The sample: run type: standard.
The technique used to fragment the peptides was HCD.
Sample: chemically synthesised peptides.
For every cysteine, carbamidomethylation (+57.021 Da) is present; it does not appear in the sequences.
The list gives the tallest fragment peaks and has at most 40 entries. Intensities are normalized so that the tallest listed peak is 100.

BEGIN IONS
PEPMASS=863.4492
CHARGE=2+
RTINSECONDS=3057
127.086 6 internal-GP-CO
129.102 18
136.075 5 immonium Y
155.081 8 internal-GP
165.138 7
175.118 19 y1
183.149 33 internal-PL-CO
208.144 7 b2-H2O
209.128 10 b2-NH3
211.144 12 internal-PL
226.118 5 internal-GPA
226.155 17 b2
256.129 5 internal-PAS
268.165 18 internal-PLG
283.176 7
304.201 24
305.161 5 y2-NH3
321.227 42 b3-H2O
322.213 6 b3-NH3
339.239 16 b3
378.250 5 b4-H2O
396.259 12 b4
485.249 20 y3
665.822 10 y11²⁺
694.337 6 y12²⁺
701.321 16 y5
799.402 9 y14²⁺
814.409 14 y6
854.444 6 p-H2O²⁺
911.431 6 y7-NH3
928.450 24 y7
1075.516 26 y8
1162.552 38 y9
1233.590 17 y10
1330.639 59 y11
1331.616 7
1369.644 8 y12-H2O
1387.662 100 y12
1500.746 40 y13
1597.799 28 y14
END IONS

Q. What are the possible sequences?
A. KPLGPASFNLSEYFR, probability 0.99

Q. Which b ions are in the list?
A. b2, b3 and b4.